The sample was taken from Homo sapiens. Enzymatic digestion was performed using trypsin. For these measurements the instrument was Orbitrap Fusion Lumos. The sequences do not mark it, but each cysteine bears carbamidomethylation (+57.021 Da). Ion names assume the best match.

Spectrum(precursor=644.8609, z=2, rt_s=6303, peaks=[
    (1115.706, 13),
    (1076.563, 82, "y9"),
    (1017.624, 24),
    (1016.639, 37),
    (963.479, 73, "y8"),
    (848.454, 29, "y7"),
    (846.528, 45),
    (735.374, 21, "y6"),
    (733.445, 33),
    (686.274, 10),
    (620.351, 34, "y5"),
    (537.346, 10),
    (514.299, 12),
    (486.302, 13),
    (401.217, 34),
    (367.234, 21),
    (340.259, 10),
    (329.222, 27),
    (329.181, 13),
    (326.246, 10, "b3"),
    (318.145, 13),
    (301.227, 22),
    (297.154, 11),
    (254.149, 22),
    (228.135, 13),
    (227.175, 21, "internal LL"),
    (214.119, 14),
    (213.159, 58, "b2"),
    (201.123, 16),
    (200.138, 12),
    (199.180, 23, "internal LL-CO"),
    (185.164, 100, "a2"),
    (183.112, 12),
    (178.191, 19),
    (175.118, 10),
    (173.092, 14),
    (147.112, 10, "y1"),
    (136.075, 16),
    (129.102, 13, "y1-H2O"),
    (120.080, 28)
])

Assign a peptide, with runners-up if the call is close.
VLLDLDMQTIK (confidence 0.99)
Probable second peptide in the scan: ATVGILITTIASK/2 at m/z 644.40, with 173.09 [b2] | 329.18 [b4] | 733.45 [y7] | 846.53 [y8] | 1016.64 [y10] | 1115.71 [y11]